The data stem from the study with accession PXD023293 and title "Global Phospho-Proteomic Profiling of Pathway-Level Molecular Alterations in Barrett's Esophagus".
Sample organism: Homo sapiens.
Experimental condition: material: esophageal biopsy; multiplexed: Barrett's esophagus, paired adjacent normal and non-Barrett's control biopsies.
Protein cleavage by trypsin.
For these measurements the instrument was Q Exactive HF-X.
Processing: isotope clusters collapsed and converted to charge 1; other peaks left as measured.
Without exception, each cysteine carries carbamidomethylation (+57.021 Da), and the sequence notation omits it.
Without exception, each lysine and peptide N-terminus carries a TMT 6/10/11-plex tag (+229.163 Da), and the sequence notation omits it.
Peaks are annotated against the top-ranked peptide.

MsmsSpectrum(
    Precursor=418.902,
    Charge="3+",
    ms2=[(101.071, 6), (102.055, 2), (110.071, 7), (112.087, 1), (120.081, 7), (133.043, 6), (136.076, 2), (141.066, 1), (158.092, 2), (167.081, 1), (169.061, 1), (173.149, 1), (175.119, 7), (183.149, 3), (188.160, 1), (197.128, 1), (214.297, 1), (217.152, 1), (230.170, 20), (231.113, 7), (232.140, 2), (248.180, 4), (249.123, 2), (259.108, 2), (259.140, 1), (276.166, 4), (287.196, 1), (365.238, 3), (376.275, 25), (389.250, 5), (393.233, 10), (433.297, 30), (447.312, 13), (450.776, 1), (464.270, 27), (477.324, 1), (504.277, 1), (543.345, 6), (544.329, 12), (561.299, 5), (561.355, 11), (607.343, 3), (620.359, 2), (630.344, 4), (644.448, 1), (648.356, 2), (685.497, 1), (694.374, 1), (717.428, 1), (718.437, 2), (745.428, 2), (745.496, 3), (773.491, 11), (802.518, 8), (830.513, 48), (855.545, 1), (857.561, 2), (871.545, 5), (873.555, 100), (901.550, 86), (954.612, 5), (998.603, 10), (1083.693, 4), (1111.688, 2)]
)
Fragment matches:
376.275: y1 +K
447.312: y2 +A
607.343: y3 +C
694.374: y4 +S
393.233: b1 +Y
464.270: b2 +A
648.356: b4 +PS
630.344: b4-H2O
365.238: a1
620.359: a4
133.043: immonium C(cam)
136.076: immonium Y
230.170: tag ion
Sequence: YAPSCAK - high
Calculated mass: 1253.6844 Da | Bonds covered: 6 of 6 | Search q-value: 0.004 | Species: Homo sapiens | Observed mass: 1253.684 Da | Order not fixed by the main ion series: none